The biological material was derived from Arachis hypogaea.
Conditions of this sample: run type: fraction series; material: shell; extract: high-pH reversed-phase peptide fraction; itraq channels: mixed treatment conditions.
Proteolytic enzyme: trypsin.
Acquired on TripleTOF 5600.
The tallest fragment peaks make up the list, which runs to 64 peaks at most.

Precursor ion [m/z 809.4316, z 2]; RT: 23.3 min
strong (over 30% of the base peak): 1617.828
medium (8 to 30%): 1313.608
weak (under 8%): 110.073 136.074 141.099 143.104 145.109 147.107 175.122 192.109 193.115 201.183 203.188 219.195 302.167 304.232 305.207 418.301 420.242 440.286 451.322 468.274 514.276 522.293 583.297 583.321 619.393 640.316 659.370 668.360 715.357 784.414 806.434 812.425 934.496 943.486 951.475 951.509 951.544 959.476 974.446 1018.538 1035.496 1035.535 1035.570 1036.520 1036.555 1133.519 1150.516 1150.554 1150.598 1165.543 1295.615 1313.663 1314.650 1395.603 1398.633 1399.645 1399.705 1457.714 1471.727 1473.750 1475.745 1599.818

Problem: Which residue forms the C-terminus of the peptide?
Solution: It is arginine (R).

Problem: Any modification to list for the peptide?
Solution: Yes, the peptide has an iTRAQ 8-plex tag on the N-terminus.

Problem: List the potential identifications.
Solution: [iTRAQ8plex]-YDTQFHSLFR, 99%

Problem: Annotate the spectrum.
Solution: 110.073 -> imm H | 136.074 -> imm Y | 175.122 -> y1 | 440.286 -> a1 | 468.274 -> b1 | 583.297 -> b2 | 640.316 -> b8-NH3^2 | 659.370 -> y5 | 784.414 -> a4 | 806.434 -> y6 | 812.425 -> b4 | 934.496 -> y7 | 959.476 -> b5 | 1035.535 -> y8 | 1133.519 -> y9-NH3 | 1150.554 -> y9 | 1165.543 -> b7-H2O | 1617.828 -> precursor

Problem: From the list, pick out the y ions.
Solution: y1, y5, y6, y7, y8 and y9.

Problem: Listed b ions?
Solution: b1, b2, b4 and b5.

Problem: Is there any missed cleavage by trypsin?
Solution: No missed cleavages.

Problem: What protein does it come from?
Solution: Phospholipase D (plda2, Q2HWT8), residues 364 to 373; the same sequence is also encoded elsewhere (other genes: 1).